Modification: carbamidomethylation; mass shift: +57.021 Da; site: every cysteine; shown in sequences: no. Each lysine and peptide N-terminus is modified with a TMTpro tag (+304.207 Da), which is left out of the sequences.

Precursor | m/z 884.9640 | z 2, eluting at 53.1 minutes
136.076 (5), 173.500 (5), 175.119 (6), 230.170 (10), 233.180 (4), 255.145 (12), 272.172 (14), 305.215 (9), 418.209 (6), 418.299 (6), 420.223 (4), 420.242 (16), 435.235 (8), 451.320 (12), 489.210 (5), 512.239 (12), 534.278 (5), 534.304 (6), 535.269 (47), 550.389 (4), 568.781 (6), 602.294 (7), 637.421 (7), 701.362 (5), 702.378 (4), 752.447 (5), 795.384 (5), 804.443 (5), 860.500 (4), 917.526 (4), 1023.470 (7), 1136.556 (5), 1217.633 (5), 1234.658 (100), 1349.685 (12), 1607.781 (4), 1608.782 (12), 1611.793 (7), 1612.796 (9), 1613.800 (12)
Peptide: DDPYNNLVVYPR
How sure: 99%
Chemical formula: C74[13C]7H122N18[15N]2O24 | Theoretical neutral mass: 1767.9116 Da | Matched intensity: 66% | Protein: Arginase-2, mitochondrial (Arg2, O08701) | Residues: 79-90 | Residues whose order the peaks leave open: P3-Y4
What each peak is: {"y1": 175.119, "y2": 272.172, "y3": 435.235, "y4": 534.304, "y7": 860.500, "y10": 1234.658, "y11": 1349.685, "b1": 420.242, "b2": 535.269, "b4": 795.384, "b6": 1023.470, "b7": 1136.556, "y2-NH3": 255.145, "y3-NH3": 418.209, "internal-PYNN": 489.210, "internal-PYNNL": 602.294, "internal-PYNNLV": 701.362, "immonium Y": 136.076, "intact tag": 305.215}

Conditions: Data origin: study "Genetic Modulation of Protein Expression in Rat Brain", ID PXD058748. The sample was taken from Rattus norvegicus. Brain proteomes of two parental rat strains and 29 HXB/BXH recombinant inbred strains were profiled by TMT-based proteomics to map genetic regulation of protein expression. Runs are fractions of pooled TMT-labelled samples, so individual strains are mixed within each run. Sample conditions: material: whole brain. Digestion protease: trypsin. Setup: Orbitrap Fusion, HCD.